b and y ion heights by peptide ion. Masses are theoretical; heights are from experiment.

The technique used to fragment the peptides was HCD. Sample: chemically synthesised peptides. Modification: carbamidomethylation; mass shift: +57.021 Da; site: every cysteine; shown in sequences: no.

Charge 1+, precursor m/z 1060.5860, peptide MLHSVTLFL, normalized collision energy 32
382.191	100	b3
469.223	63	b4
568.291	20	b5
669.339	36	b6
782.423	18	b7
929.491	9	b8

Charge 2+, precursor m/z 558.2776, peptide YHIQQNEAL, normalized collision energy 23
132.102	35	y1
203.139	44	y2
301.130	8	b2
332.182	3	y3
335.669	2	b5 2+
392.690	15	b6 2+
414.214	8	b3
446.225	3	y4
457.212	100	b7 2+
492.730	36	b8 2+
542.272	16	b4
574.283	3	y5
670.331	22	b5
702.342	1	y6
784.374	21	b6
913.416	88	b7
984.453	58	b8

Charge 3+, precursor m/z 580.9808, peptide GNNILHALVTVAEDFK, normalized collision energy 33
147.113	23	y1
172.072	21	b2
286.115	7	b3
294.181	62	y2
405.206	6	y7 2+
409.208	19	y3
538.251	19	y4
609.288	100	y5
615.330	23	y11 2+
649.342	6	b6
671.872	8	y12 2+
708.356	51	y6
720.379	21	b7
785.435	12	y14 2+
809.404	87	y7
833.463	24	b8
908.472	38	y8
932.531	10	b9
1021.556	10	y9
1033.579	6	b10
1092.594	10	y10

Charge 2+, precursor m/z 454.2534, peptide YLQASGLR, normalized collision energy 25
175.119	3	y1
216.632	2	y4 2+
277.155	23	b2
288.203	1	y2
316.180	7	y6 2+
345.224	6	y3
372.722	6	y7 2+
405.213	8	b3
432.257	17	y4
476.250	2	b4
503.294	46	y5
563.282	1	b5
631.352	100	y6
744.436	10	y7

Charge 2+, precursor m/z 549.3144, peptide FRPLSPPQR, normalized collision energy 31
175.119	17	y1
301.176	1	b5 2+
304.177	39	b2
349.703	3	b6 2+
397.730	12	y7 2+
398.229	6	b7 2+
400.230	1	y3
462.259	2	b8 2+
475.780	3	y8 2+
497.283	12	y4
514.314	3	b4
584.315	11	y5
601.346	18	b5
697.399	3	y6
698.398	2	b6
794.452	100	y7
795.451	36	b7
923.510	11	b8

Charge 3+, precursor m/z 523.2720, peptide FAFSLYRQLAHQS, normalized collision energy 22
106.050	1	y1
219.113	29	b2
234.108	2	y2
366.181	3	b3
371.167	1	y3
420.228	1	y7 2+
442.204	1	y4
443.235	1	b7 2+
453.213	1	b4
501.759	5	y8 2+
507.264	1	b8 2+
555.289	1	y5
558.301	6	y9 2+
563.806	1	b9 2+
566.297	1	b5
599.324	1	b10 2+
601.817	24	y10 2+
667.854	1	b11 2+
675.352	100	y11 2+
683.347	1	y6
710.870	24	y12 2+
729.361	1	b6
731.883	1	b12 2+
1197.641	1	b10

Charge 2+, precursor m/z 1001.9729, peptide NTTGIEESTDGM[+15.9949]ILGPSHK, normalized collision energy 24
216.098	27	b2
284.172	7	y2
374.167	28	b4
468.257	31	y4
487.251	32	b5
525.278	100	y5
616.294	18	b6
638.362	37	y6
745.336	16	b7
751.446	18	y7
758.851	18	y14 2+
815.393	13	y15 2+
843.904	40	y16 2+
894.428	76	y17 2+
928.920	8	b18 2+
944.951	20	y18 2+
955.503	50	y9
1048.443	26	b10
1070.530	23	y10
1171.578	28	y11
1258.610	60	y12
1365.584	12	b13
1387.652	38	y13
1478.668	21	b14
1516.695	83	y14
1629.779	9	y15
1686.800	16	y16
1787.848	7	y17

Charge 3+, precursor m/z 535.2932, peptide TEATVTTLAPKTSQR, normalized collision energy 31
175.119	5	y1
231.098	70	b2
302.135	13	b3
310.180	1	y5 2+
358.706	10	y6 2+
390.210	2	y3
394.225	6	y7 2+
403.182	1	b4
450.767	6	y8 2+
491.257	7	y4
501.291	14	y9 2+
551.814	60	y10 2+
601.349	28	y11 2+
619.352	2	y5
651.872	42	y12 2+
687.391	100	y13 2+
716.405	78	y6
751.912	9	y14 2+
787.442	47	y7
900.526	20	y8
1001.574	18	y9
1102.621	17	y10
1201.690	2	y11

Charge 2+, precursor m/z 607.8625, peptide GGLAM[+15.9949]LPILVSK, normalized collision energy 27
147.113	28	y1
228.134	56	b3
234.145	65	y2
299.171	25	b4
333.213	17	y3
446.207	25	b5
446.297	13	y4
494.299	31	y9 2+
559.291	39	b6
656.434	100	y6
769.518	63	y7
916.554	64	y8
981.580	20	b10
987.591	38	y9

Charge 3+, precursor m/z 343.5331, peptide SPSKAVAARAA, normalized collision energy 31
161.092	1	y2
185.092	10	b2
230.137	1	y5 2+
272.124	2	b3
317.193	10	y3
379.238	3	y8 2+
388.230	49	y4
400.219	2	b4
422.754	3	y9 2+
459.267	100	y5
471.256	7	b5
558.336	36	y6
629.373	60	y7
757.468	5	y8
844.500	10	y9